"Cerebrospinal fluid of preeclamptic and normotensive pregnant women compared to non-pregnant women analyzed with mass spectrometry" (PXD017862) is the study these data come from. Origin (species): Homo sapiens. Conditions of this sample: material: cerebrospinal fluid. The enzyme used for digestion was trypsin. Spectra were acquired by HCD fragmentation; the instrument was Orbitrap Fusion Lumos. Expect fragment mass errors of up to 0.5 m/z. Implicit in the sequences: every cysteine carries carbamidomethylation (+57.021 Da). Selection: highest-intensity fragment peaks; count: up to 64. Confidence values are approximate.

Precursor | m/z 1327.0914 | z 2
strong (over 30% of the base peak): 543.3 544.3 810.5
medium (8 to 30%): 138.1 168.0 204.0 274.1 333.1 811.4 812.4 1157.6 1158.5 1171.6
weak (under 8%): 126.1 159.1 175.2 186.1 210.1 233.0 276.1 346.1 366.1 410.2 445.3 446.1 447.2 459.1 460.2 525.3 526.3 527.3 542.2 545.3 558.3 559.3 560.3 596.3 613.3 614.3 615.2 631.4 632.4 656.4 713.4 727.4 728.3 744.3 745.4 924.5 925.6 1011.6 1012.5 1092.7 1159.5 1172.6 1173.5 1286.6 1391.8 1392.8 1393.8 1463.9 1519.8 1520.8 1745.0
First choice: WSGQTAICDNGAGYCSN(deam)PGIPIGTR
Est. probability: 0.50
Runners-up: WSGQTAICDN(deam)GAGYCSNPGIPIGTR [0.35]
Localization is not certain.
Protein: Complement factor B (CFB, P00751); Species: Homo sapiens; Measured neutral mass: 2652.168 Da
Interpreted peaks, taking the likeliest candidate:
175.2,y1
276.1,y2
333.1,y3
446.1,y4
543.3,y5
656.4,y6
713.4,y7
810.5,y8
925.6,y9
1012.5,y10
1392.8,y13
1520.8,y15
274.1,b2
459.1,b4
560.3,b5
631.4,b6
744.3,b7
525.3,y5-H2O
526.3,y5-NH3
542.2,b5-H2O
613.3,b6-H2O
614.3,b6-NH3
727.4,b7-NH3
544.3,y5 13C
811.4,y8 13C
1393.8,y13 13C